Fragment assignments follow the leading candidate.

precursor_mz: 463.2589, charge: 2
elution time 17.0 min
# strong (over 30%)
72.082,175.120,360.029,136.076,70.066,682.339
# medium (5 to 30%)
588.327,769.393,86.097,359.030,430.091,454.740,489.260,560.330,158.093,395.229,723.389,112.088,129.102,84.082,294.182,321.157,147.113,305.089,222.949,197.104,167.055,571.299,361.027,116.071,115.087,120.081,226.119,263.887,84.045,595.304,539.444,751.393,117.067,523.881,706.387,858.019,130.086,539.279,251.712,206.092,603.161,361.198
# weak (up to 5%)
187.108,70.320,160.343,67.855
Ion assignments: 175.12 (y1); 769.39 (y6); 361.20 (b3); 489.26 (b4); 588.33 (b5); 751.39 (b6); 158.09 (y1-NH3); 321.16 (y2-NH3); 197.10 (b2-NH3); 571.30 (b5-NH3); 560.33 (a5); 454.74 (p-NH3++); 72.08 (V immonium); 84.05 (Q-NH3 immonium); 112.09 (R-NH3 immonium); 120.08 (F immonium); 136.08 (Y immonium)
Peptide: RGFQVYR
Confidence: probable, 90%
Other candidates: none close
Formula: C42H64N14O10 | Calculated mass: 924.4930 Da | Precursor mass error: +11.1 ppm | Share of listed intensity explained: 50% | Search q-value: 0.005 | From protein: quinol--cytochrome-c reductase (SMACR_08476, A0A8S8ZGR1) | Species: Sordaria macrospora | Residues the ladder does not order: G2-F3

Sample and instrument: Species of origin: Sordaria macrospora. The proteins had been digested by trypsin. Setup: Q Exactive HF, HCD.